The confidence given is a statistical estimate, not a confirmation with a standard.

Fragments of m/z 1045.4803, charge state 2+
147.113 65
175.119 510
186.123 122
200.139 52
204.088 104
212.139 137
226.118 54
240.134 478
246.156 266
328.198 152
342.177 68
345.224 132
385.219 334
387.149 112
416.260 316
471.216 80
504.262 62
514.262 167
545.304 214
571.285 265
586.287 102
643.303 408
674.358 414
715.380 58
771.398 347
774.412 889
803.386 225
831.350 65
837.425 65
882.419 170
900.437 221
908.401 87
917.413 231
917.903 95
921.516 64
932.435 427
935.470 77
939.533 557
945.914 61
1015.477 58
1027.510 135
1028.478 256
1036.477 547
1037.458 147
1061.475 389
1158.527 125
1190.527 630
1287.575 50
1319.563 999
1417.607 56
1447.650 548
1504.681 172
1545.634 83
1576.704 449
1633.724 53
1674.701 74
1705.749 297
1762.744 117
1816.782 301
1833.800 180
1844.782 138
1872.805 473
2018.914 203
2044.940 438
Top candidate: (+57.02)-AKQEEKEEEEEEEAVAR
ID confidence: moderate
Measured neutral mass: 2088.946 Da
Annotation: 175.119 (y1), 240.134 (b2-NH3), 246.156 (y2), 328.198 (y3-NH3), 345.224 (y3), 385.219 (b3), 387.149 (int(QEE)), 416.260 (y4), 514.262 (b4), 545.304 (y5), 643.303 (b5), 674.358 (y6), 771.398 (b6), 803.386 (y7), 882.419 (b7-H2O), 900.437 (b7), 908.401 (y15-H2O^2+), 917.413 (y15^2+), 932.435 (y8), 1036.477 (prec-H2O^2+), 1061.475 (y9), 1158.527 (b9), 1190.527 (y10), 1287.575 (b10), 1319.563 (y11), 1447.650 (y12), 1545.634 (b12), 1576.704 (y13), 1674.701 (b13), 1705.749 (y14), 1816.782 (y15-NH3), 1833.800 (y15), 1844.782 (b15)

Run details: The specimen is from Mus musculus. Sample conditions: strain: NOD; material: pancreatic islets. The digestion used trypsin. The mass spectrometer used for acquisition was timsTOF. Fragment peaks have been charge-reduced to 1+ wherever their charge could be determined.